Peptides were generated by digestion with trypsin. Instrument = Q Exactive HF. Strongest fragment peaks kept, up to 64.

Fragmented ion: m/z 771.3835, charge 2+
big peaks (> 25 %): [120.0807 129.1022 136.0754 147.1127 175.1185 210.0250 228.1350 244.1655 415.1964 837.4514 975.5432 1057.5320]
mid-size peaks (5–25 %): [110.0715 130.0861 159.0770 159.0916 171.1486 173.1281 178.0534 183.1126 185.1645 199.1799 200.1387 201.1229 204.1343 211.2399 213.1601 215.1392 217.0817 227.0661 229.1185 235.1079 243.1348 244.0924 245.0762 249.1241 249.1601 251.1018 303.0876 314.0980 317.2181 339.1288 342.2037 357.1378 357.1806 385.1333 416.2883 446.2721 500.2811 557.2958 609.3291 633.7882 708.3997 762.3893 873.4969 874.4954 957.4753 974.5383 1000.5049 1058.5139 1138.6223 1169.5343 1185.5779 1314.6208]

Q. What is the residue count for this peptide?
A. Residue count: 13.

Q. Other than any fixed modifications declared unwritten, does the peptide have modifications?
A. No reportable modification.

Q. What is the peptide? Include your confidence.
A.
1) INEQGYEVYSLAR - 0.99

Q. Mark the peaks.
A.
m/z 136.0754: Y immonium
m/z 175.1185: y1
m/z 200.1387: a2
m/z 228.1350: b2
m/z 357.1806: b3
m/z 446.2721: y4
m/z 609.3291: y5
m/z 708.3997: y6
m/z 762.3893: precursor-18^2+
m/z 837.4514: y7
m/z 1000.5049: y8
m/z 1057.5320: y9
m/z 1185.5779: y10
m/z 1314.6208: y11